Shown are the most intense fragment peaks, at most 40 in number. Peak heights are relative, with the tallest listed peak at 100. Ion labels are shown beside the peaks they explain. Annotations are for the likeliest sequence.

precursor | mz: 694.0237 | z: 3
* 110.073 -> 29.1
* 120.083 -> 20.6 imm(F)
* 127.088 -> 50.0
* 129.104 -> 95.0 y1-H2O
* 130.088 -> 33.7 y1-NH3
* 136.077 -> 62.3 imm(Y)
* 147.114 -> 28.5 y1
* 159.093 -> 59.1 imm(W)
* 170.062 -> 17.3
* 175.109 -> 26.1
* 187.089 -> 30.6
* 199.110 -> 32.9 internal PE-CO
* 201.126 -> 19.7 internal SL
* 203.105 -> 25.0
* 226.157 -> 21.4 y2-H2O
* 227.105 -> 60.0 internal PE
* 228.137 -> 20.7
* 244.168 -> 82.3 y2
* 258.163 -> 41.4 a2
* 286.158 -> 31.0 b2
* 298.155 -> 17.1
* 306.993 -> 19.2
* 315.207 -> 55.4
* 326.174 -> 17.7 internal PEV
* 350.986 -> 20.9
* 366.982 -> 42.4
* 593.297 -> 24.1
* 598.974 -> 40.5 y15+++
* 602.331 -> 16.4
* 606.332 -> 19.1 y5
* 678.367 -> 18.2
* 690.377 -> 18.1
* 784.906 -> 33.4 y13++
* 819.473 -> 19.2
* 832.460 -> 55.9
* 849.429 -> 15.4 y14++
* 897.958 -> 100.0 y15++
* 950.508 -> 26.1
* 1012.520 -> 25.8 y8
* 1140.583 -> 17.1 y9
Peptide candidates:
* VWPEVESLQDYKNTFPK - very high
Mods: none
Monoisotopic mass: 2079.0313 Da
Intensity explained: 62%
Cleavages seen: 8 of 16
Protein match: Cyclin-dependent kinase 1 (CDK1, P06493)
Position in protein: 227-243
Protein's organism: Homo sapiens
Residues the ladder does not order: V1-W2, V5-L8, D10-K12, N13-F15

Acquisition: Derived from Homo sapiens. These are HCD spectra.